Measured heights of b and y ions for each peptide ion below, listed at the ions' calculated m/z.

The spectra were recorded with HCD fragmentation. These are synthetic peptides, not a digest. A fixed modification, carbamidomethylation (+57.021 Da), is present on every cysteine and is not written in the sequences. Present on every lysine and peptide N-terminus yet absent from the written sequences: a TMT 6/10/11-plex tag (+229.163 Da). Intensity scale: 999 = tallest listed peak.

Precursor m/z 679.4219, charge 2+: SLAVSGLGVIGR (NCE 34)
1. mz 175.119 y 380 annotation y1
2. mz 232.140 y 170 annotation y2
3. mz 317.202 y 639 annotation b1
4. mz 345.224 y 120 annotation y3
5. mz 429.264 y 170 annotation y9 2+
6. mz 430.286 y 619 annotation b2
7. mz 501.314 y 999 annotation y5
8. mz 600.392 y 669 annotation b4
9. mz 614.398 y 50 annotation y6
10. mz 671.420 y 340 annotation y7
11. mz 687.424 y 290 annotation b5
12. mz 744.445 y 350 annotation b6
13. mz 758.452 y 709 annotation y8
14. mz 857.520 y 719 annotation y9
15. mz 914.551 y 709 annotation b8
16. mz 928.557 y 709 annotation y10
17. mz 1013.619 y 519 annotation b9
18. mz 1041.641 y 450 annotation y11
19. mz 1126.703 y 150 annotation b10
20. mz 1183.725 y 170 annotation b11

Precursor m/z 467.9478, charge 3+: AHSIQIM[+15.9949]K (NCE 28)
1. mz 219.637 y 70 annotation b2 2+
2. mz 262.159 y 130 annotation y2 2+
3. mz 263.153 y 280 annotation b3 2+
4. mz 301.207 y 50 annotation b1
5. mz 318.701 y 90 annotation y3 2+
6. mz 319.695 y 230 annotation b4 2+
7. mz 376.276 y 480 annotation y1
8. mz 382.731 y 110 annotation y4 2+
9. mz 383.724 y 999 annotation b5 2+
10. mz 438.266 y 300 annotation b2
11. mz 439.273 y 120 annotation y5 2+
12. mz 440.266 y 150 annotation b6 2+
13. mz 513.784 y 50 annotation b7 2+
14. mz 523.311 y 629 annotation y2
15. mz 525.298 y 609 annotation b3
16. mz 636.395 y 420 annotation y3
17. mz 638.382 y 629 annotation b4
18. mz 764.454 y 170 annotation y4
19. mz 766.441 y 250 annotation b5

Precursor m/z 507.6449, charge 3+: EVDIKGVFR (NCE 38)
1. mz 175.119 y 470 annotation y1
2. mz 322.187 y 36 annotation y2
3. mz 359.213 y 169 annotation b1
4. mz 418.271 y 36 annotation y5 2+
5. mz 458.281 y 72 annotation b2
6. mz 474.813 y 999 annotation y6 2+
7. mz 478.277 y 72 annotation y4
8. mz 522.329 y 169 annotation b5 2+
9. mz 532.327 y 72 annotation y7 2+
10. mz 550.839 y 505 annotation b6 2+
11. mz 573.308 y 541 annotation b3
12. mz 581.861 y 180 annotation y8 2+
13. mz 600.374 y 313 annotation b7 2+
14. mz 673.908 y 217 annotation b8 2+
15. mz 686.392 y 24 annotation b4

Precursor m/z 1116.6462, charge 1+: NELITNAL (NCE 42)
1. mz 344.213 y 370 annotation b1
2. mz 473.256 y 999 annotation b2
3. mz 586.340 y 330 annotation b3
4. mz 699.424 y 60 annotation b4
5. mz 800.472 y 10 annotation b5

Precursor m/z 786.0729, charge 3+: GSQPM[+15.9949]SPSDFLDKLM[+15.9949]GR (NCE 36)
1. mz 175.119 y 154 annotation y1
2. mz 232.140 y 128 annotation y2
3. mz 287.192 y 102 annotation b1
4. mz 374.224 y 179 annotation b2
5. mz 425.263 y 487 annotation y5 2+
6. mz 482.776 y 26 annotation y6 2+
7. mz 492.260 y 26 annotation y4
8. mz 502.282 y 999 annotation b3
9. mz 539.318 y 26 annotation y7 2+
10. mz 599.335 y 26 annotation b4
11. mz 612.852 y 359 annotation y8 2+
12. mz 670.366 y 26 annotation y9 2+
13. mz 746.370 y 77 annotation b5
14. mz 762.408 y 230 annotation y11 2+
15. mz 805.924 y 51 annotation y12 2+
16. mz 833.402 y 128 annotation b6
17. mz 849.518 y 51 annotation y5
18. mz 927.968 y 77 annotation y14 2+
19. mz 932.979 y 51 annotation b13 2+
20. mz 964.545 y 26 annotation y6
21. mz 989.521 y 26 annotation b14 2+
22. mz 1091.550 y 51 annotation b16 2+
23. mz 1132.514 y 154 annotation b9
24. mz 1507.694 y 77 annotation b12
25. mz 1523.809 y 26 annotation y11

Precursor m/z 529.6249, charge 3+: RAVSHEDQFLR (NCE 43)
1. mz 175.119 y 729 annotation y1
2. mz 193.639 y 80 annotation b1 2+
3. mz 229.158 y 50 annotation b2 2+
4. mz 278.692 y 30 annotation b3 2+
5. mz 288.203 y 90 annotation y2
6. mz 322.208 y 60 annotation b4 2+
7. mz 386.271 y 50 annotation b1
8. mz 390.738 y 220 annotation b5 2+
9. mz 435.271 y 90 annotation y3
10. mz 455.259 y 190 annotation b6 2+
11. mz 457.308 y 50 annotation b2
12. mz 472.733 y 60 annotation y7 2+
13. mz 512.772 y 999 annotation b7 2+
14. mz 516.249 y 20 annotation y8 2+
15. mz 556.377 y 50 annotation b3
16. mz 563.330 y 549 annotation y4
17. mz 576.802 y 420 annotation b8 2+
18. mz 643.409 y 90 annotation b4
19. mz 650.336 y 40 annotation b9 2+
20. mz 678.357 y 330 annotation y5
21. mz 807.400 y 310 annotation y6
22. mz 944.458 y 60 annotation y7
23. mz 1024.537 y 40 annotation b7
24. mz 1031.490 y 50 annotation y8

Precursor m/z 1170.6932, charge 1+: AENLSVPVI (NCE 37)
1. mz 231.170 y 20 annotation y2
2. mz 301.207 y 160 annotation b1
3. mz 328.223 y 40 annotation y3
4. mz 430.250 y 280 annotation b2
5. mz 544.293 y 629 annotation b3
6. mz 657.377 y 579 annotation b4
7. mz 744.409 y 999 annotation b5
8. mz 843.477 y 150 annotation b6
9. mz 940.530 y 10 annotation b7

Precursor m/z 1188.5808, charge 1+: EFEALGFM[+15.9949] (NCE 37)
1. mz 166.053 y 50 annotation y1
2. mz 313.122 y 20 annotation y2
3. mz 359.213 y 380 annotation b1
4. mz 483.227 y 10 annotation y4
5. mz 506.281 y 240 annotation b2
6. mz 635.324 y 999 annotation b3
7. mz 706.361 y 789 annotation b4
8. mz 819.445 y 290 annotation b5
9. mz 876.466 y 290 annotation b6
10. mz 1023.535 y 50 annotation b7

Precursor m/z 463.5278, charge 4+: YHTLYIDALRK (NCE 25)
1. mz 265.650 y 120 annotation b2 2+
2. mz 316.174 y 250 annotation b3 2+
3. mz 358.753 y 250 annotation y4 2+
4. mz 372.716 y 80 annotation b4 2+
5. mz 376.276 y 60 annotation y1
6. mz 393.234 y 50 annotation b1
7. mz 416.266 y 90 annotation y5 2+
8. mz 441.273 y 20 annotation y9 3+
9. mz 454.247 y 50 annotation b5 2+
10. mz 472.808 y 220 annotation y6 2+
11. mz 492.612 y 50 annotation b10 3+
12. mz 530.292 y 190 annotation b2
13. mz 554.340 y 999 annotation y7 2+
14. mz 568.303 y 70 annotation b7 2+
15. mz 610.882 y 360 annotation y8 2+
16. mz 631.340 y 60 annotation b3
17. mz 661.406 y 130 annotation y9 2+
18. mz 744.424 y 30 annotation b4

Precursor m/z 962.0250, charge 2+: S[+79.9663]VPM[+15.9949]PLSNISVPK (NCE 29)
1. mz 376.276 y 50 annotation y1
2. mz 397.169 y 170 annotation b1
3. mz 473.328 y 999 annotation y2
4. mz 496.237 y 90 annotation b2
5. mz 572.397 y 60 annotation y3
6. mz 592.366 y 10 annotation y9 2+
7. mz 659.429 y 130 annotation y4
8. mz 714.410 y 60 annotation y11 2+
9. mz 740.325 y 70 annotation b4
10. mz 772.513 y 30 annotation y5
11. mz 950.462 y 30 annotation b6
12. mz 973.588 y 60 annotation y7
13. mz 1183.725 y 90 annotation y9
14. mz 1264.621 y 10 annotation b9
15. mz 1427.813 y 110 annotation y11
16. mz 1450.721 y 30 annotation b11
17. mz 1526.881 y 20 annotation y12

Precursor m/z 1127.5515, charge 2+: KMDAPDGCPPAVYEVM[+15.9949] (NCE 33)
1. mz 166.053 y 390 annotation y1
2. mz 265.122 y 509 annotation y2
3. mz 557.228 y 110 annotation y4
4. mz 587.428 y 190 annotation b1
5. mz 656.296 y 30 annotation y5
6. mz 667.336 y 789 annotation b8 2+
7. mz 715.862 y 370 annotation b9 2+
8. mz 718.469 y 70 annotation b2
9. mz 764.389 y 90 annotation b10 2+
10. mz 799.907 y 999 annotation b11 2+
11. mz 824.386 y 40 annotation y7
12. mz 833.496 y 759 annotation b3
13. mz 849.441 y 679 annotation b12 2+
14. mz 904.533 y 310 annotation b4
15. mz 921.439 y 330 annotation y8
16. mz 930.973 y 160 annotation b13 2+
17. mz 995.494 y 290 annotation b14 2+
18. mz 1045.029 y 80 annotation b15 2+
19. mz 1116.612 y 420 annotation b6
20. mz 1173.634 y 90 annotation b7
21. mz 1333.664 y 609 annotation b8
22. mz 1598.807 y 50 annotation b11
23. mz 1697.875 y 40 annotation b12

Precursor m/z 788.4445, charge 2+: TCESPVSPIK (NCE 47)
1. mz 331.218 y 579 annotation b1
2. mz 376.276 y 999 annotation y1
3. mz 489.360 y 130 annotation y2
4. mz 491.249 y 420 annotation b2
5. mz 586.413 y 450 annotation y3
6. mz 620.291 y 529 annotation b3
7. mz 673.445 y 230 annotation y4
8. mz 707.323 y 390 annotation b4
9. mz 772.513 y 20 annotation y5
10. mz 804.376 y 60 annotation b5
11. mz 869.566 y 50 annotation y6
12. mz 903.444 y 90 annotation b6
13. mz 990.476 y 40 annotation b7

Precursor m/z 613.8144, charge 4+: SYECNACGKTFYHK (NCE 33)
1. mz 257.171 y 473 annotation y2 2+
2. mz 317.202 y 53 annotation b1
3. mz 338.703 y 219 annotation y3 2+
4. mz 376.276 y 701 annotation y1
5. mz 412.237 y 61 annotation y4 2+
6. mz 446.936 y 61 annotation y7 3+
7. mz 462.761 y 44 annotation y5 2+
8. mz 480.266 y 272 annotation b2
9. mz 500.280 y 114 annotation y8 3+
10. mz 513.335 y 762 annotation y2
11. mz 523.959 y 105 annotation y9 3+
12. mz 561.973 y 105 annotation y10 3+
13. mz 609.308 y 999 annotation b3
14. mz 615.316 y 70 annotation y11 3+
15. mz 641.390 y 105 annotation y6 2+
16. mz 669.900 y 631 annotation y7 2+
17. mz 676.398 y 430 annotation y3
18. mz 692.994 y 53 annotation b13 3+
19. mz 749.916 y 876 annotation y8 2+
20. mz 764.868 y 149 annotation b9 2+
21. mz 769.339 y 342 annotation b4
22. mz 785.434 y 368 annotation y9 2+
23. mz 815.392 y 219 annotation b10 2+
24. mz 823.466 y 123 annotation y4
25. mz 842.456 y 105 annotation y10 2+
26. mz 883.382 y 324 annotation b5
27. mz 888.926 y 245 annotation b11 2+
28. mz 922.471 y 44 annotation y11 2+
29. mz 924.514 y 88 annotation y5
30. mz 954.419 y 184 annotation b6
31. mz 970.458 y 158 annotation b12 2+

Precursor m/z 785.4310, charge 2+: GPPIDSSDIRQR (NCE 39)
1. mz 175.119 y 529 annotation y1
2. mz 287.192 y 999 annotation b1
3. mz 303.178 y 300 annotation y2
4. mz 384.244 y 310 annotation b2
5. mz 431.230 y 60 annotation y7 2+
6. mz 459.279 y 40 annotation y3
7. mz 481.297 y 20 annotation b3
8. mz 572.363 y 320 annotation y4
9. mz 593.812 y 30 annotation y10 2+
10. mz 594.381 y 150 annotation b4
11. mz 634.346 y 30 annotation b10 2+
12. mz 642.339 y 20 annotation y11 2+
13. mz 709.408 y 490 annotation b5
14. mz 796.440 y 60 annotation b6
15. mz 861.454 y 100 annotation y7
16. mz 883.472 y 40 annotation b7
17. mz 976.481 y 20 annotation y8
18. mz 998.499 y 310 annotation b8
19. mz 1283.670 y 20 annotation y11